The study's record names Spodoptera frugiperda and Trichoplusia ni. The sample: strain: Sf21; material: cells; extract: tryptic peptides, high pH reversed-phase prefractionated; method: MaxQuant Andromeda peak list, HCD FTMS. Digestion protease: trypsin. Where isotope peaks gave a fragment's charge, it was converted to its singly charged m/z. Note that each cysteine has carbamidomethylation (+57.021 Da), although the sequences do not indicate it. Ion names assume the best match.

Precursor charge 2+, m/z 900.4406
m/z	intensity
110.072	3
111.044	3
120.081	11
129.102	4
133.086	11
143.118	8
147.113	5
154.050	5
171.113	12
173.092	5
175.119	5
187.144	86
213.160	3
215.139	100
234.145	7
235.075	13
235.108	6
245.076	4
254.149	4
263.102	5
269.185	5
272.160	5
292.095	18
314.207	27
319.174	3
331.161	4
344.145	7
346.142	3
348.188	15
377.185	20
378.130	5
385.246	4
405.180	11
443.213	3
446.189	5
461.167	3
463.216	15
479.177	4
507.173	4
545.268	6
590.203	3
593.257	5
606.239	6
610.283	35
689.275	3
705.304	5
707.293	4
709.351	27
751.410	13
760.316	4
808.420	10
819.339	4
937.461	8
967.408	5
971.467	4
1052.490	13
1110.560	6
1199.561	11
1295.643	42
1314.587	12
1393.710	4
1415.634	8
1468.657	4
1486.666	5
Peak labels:
120.081: imm F
129.102: y1-H2O
143.118: internal VA-CO
147.113: y1
171.113: internal VA
173.092: internal AT
187.144: a2
213.160: internal LV
215.139: b2
234.145: y2
235.108: internal N(deam)F-CO
245.076: internal DE
254.149: internal VAT-H2O
263.102: internal N(deam)F
272.160: internal VAT
314.207: b3
331.161: y3-NH3
344.145: internal DEV
348.188: y3
378.130: internal N(deam)FD
385.246: b4
443.213: internal DEVV
446.189: y4-NH3
463.216: y4
479.177: internal TN(deam)FD
507.173: internal N(deam)FDE
593.257: y5-NH3
610.283: y5
709.351: y6
808.420: y7
937.461: y8
1052.490: y9
1199.561: y10
1314.587: y11
1415.634: y12
1468.657: y13-H2O
1486.666: y13
Plausible peptides: {"TLVATN(deam)FDEVVFDNSK": "near certain"}
PTMs: deamidation on N6 | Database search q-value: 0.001 | Neutral mass: 1798.867 Da